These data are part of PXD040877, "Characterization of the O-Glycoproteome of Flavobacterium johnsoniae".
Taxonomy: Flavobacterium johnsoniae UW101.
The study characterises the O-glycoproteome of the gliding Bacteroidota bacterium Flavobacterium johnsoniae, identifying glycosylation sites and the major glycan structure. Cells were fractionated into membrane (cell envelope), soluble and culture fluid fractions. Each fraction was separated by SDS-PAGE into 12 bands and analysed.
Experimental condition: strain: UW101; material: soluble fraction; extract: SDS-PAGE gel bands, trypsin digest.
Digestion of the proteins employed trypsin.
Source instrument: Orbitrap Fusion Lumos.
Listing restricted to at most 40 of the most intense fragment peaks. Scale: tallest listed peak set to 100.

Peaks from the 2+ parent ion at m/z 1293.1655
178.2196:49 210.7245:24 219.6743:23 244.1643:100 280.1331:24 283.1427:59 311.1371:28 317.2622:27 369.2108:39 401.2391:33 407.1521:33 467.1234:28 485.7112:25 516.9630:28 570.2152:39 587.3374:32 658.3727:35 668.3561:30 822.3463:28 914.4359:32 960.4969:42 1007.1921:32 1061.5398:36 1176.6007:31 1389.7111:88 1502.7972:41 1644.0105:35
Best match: YFSGDISSILISQLTNSTASLE[Methyl]PK
Certainty: tentative
Not ruled out: none
Fragment assignments: 244.1643 is y2; 283.1427 is a2; 311.1371 is b2; 369.2108 is y3-18; 401.2391 is internal ISSI; 407.1521 is internal FSGD; 570.2152 is b5; 587.3374 is y5; 658.3727 is y6; 960.4969 is y9; 1061.5398 is y10; 1389.7111 is y13; 1502.7972 is y14